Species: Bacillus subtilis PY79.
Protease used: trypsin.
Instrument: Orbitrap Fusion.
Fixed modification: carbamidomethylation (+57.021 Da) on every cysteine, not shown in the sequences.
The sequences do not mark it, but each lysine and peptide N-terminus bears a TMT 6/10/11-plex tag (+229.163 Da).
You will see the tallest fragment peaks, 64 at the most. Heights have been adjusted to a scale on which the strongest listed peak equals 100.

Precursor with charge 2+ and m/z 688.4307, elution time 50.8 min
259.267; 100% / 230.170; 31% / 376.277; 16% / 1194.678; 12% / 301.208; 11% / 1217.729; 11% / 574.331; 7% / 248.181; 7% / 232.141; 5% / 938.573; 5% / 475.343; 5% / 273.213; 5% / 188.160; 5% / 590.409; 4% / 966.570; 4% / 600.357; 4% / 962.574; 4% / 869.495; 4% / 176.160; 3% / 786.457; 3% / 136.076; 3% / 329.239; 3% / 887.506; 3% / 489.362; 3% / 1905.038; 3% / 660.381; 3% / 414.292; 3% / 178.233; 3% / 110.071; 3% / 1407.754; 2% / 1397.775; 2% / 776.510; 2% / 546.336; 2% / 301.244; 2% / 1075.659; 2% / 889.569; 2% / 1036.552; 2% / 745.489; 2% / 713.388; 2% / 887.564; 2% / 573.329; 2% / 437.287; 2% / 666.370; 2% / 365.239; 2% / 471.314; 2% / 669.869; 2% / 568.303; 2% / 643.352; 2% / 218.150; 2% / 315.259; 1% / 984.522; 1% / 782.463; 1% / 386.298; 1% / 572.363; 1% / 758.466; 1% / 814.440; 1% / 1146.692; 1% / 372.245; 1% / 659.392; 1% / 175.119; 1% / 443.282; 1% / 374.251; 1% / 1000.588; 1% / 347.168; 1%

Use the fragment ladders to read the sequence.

Converting the precursor at m/z 688.4307 (2+) to neutral mass gives 1374.847 Da.

Stepping through the y ions from the C-terminus, beginning from water plus a proton (19.018):
y1 376.277: +357.259 = K(+229.16)
y2 489.362: +113.085 = L/I
y3 590.409: +101.047 = T
y5 776.510: +186.101 = perhaps S + V (order unknown)
y 962.574: +186.064 = perhaps W, or A + D, or E + G (order unknown)
y 1075.659: +113.085 = L/I
Subtracting the last y ion from MH+: 300.20 = A with the terminal +229.16

In the b series, reading runs from the N-terminus and begins at a proton (1.007):
b1 301.208: +300.201 = A with the terminal +229.16
b2 414.292: +113.084 = L/I
b3 471.314: +57.022 = G
b4 600.357: +129.043 = E
b6 786.457: +186.100 = perhaps S + V (order unknown)
b7 887.506: +101.049 = T
b8 1000.588: +113.082 = L/I
Step from the final b ion to the whole peptide (MH+ - H2O): 357.26 = K(+229.16)

So far the sequence reads ALGE[gap 186.100]TLK, with masses in place of the unread parts. L stands for leucine or isoleucine, which have the same mass.

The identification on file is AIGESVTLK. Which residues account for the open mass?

- SV: calculated 186.100, observed 186.100
The peptide's calculated mass is 1374.849 Da.

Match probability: 99%
Labelled peaks: y1 = 376.277, y2 = 489.362, y3 = 590.409, y5 = 776.510, y7 = 962.574, y8 = 1075.659, b1 = 301.208, b2 = 414.292, b3 = 471.314, b4 = 600.357, b6 = 786.457, b7 = 887.506, b8 = 1000.588, b7-18 = 869.495, a1 = 273.213, a2 = 386.298, a4 = 572.363, a6 = 758.466, cleaved tag = 230.170